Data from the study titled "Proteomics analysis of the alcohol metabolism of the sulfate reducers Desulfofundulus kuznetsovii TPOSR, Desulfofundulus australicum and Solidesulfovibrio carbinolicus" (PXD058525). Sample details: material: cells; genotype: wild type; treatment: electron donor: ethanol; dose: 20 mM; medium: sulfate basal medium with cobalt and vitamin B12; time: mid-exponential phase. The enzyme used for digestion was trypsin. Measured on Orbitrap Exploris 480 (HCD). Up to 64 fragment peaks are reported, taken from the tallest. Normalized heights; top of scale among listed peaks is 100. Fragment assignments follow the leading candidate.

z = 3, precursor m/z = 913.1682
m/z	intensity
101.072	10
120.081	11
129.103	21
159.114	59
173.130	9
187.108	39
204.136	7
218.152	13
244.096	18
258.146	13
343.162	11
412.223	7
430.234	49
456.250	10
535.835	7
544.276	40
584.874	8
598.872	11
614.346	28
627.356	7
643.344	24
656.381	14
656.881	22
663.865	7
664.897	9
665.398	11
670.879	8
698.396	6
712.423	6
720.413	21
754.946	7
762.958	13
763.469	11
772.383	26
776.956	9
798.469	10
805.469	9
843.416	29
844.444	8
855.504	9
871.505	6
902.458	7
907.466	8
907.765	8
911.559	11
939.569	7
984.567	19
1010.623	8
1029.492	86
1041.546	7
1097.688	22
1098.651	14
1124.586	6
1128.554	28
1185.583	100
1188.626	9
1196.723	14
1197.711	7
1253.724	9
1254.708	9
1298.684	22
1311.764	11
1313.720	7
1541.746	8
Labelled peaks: 218.152 y_2, 430.234 y_4, 544.276 y_5, 643.344 y_6, 772.383 y_7, 843.416 y_8, 1029.492 y_10, 1128.554 y_11, 1185.583 y_12, 1298.684 y_13, 1541.746 y_15, 187.108 b_2, 258.146 b_3, 614.346 b_6, 871.505 b_8, 984.567 b_9, 1196.723 b_11, 598.872 b_11++, 1311.764 b_12, 656.381 b_12++, 720.413 b_13++, 776.956 b_14++, 805.469 b_15++, 129.103 y_1-H2O, 412.223 y_4-H2O, 159.114 a_2, 244.096 internal-DQ, 343.162 internal-VDQ, 456.250 internal-IVDQ, 101.072 immonium Q, 656.881 b_12++ 13C
Potential peptides: {"SVAEKVKEIIVDQLGVDAAEVNPDAK": 0.99}
Calculated monoisotopic mass: 2736.4545 Da
Precursor mass error: +10.3 ppm
Protein: Acyl carrier protein (acpP, A0A4P6HI70)
Residues: 2-27
Precursor neutral mass: 2736.483 Da